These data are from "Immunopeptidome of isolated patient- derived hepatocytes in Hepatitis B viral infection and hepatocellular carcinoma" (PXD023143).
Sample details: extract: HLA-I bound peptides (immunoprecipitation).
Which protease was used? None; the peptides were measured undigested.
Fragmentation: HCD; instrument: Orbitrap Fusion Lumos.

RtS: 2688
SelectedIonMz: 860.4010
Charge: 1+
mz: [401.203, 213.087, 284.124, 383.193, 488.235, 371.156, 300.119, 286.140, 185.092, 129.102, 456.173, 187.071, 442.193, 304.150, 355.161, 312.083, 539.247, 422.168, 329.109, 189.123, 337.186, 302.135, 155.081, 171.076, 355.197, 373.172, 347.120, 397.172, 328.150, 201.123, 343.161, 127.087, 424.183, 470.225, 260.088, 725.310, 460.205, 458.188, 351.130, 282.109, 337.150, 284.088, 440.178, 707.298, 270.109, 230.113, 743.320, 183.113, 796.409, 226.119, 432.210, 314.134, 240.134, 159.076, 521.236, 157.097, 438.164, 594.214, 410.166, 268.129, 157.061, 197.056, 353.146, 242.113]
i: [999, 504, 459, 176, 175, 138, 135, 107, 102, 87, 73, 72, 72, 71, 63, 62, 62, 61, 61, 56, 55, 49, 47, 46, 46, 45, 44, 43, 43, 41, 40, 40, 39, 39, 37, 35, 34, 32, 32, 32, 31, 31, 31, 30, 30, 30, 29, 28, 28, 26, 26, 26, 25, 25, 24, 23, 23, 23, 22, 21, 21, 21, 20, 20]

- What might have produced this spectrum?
  - GDLSSPDAV | 0.98

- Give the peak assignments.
  * 189.123 = y2
* 282.109 = internal SPD-H2O
* 284.124 = internal PDA
* 286.140 = b3
* 300.119 = internal SPD
* 304.150 = y3
* 355.161 = b4-H2O
* 371.156 = internal SPDA
* 373.172 = b4
* 383.193 = y4-H2O
* 401.203 = y4
* 432.210 = a5
* 442.193 = b5-H2O
* 460.205 = b5
* 470.225 = y5-H2O
* 488.235 = y5
* 539.247 = b6-H2O
* 725.310 = b8-H2O
* 743.320 = b8

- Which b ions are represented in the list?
  b3, b4, b5 and b8.

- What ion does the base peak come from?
  That's y4 at m/z 401.203, in other words the last 4 residues (PDAV), charge 1+.

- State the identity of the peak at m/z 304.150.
  m/z: 304.150 | Ion: y3 | Description: the last 3 residues (DAV), charge 1+

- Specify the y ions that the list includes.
  y2, y3, y4 and y5.